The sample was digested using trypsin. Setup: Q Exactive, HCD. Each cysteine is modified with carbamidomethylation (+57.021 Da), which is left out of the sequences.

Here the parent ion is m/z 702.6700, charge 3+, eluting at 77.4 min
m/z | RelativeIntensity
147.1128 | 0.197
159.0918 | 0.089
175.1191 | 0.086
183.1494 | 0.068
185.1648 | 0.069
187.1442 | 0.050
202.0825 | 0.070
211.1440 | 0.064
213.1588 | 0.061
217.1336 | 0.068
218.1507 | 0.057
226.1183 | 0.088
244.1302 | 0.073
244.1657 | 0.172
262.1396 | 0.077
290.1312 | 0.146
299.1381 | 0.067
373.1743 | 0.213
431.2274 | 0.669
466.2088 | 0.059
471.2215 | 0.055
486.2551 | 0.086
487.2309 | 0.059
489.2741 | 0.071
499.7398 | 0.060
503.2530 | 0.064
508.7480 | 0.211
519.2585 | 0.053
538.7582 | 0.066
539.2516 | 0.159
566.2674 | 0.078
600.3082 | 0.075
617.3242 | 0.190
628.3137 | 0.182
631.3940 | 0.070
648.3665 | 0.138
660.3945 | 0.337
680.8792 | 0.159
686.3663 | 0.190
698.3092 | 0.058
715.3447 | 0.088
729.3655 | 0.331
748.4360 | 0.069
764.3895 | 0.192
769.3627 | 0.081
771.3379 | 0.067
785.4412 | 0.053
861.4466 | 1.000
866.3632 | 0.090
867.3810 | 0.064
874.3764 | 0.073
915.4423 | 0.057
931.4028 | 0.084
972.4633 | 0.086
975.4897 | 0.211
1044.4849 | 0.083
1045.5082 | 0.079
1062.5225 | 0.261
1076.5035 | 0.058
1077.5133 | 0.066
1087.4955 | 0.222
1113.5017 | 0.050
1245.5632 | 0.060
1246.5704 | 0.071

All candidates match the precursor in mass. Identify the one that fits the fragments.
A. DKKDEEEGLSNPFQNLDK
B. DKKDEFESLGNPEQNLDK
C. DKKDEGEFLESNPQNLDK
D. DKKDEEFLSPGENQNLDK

Choose A, DKKDEEEGLSNPFQNLDK. Tally of matched b and y ions: 17 for A, 5 for B, 8 for C and 8 for D.

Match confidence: 0.99
Peak identities:
- 861.45: y7
- 431.23: y7(2+)
- 1062.52: y9
- 373.17: b6(2+)
- 975.49: y8
- 147.11: y1
- 764.39: y6
- 617.32: y5
- 715.34: int. PFQNLD
- 226.12: b2-H2O
- 931.40: b8
- 1044.48: b9
- 1045.51: y9-NH3
- 566.27: b10(2+)
- 262.14: y2
- 600.31: y5-NH3
- 244.13: b2
- 874.38: b7
- 1246.57: b11+i
- 489.27: y4
- 202.08: int. SN
- 1245.56: b11
- 487.23: int. NPFQ
- 466.21: b8(2+)
- 471.22: int. QNLD
- 1113.50: b10-H2O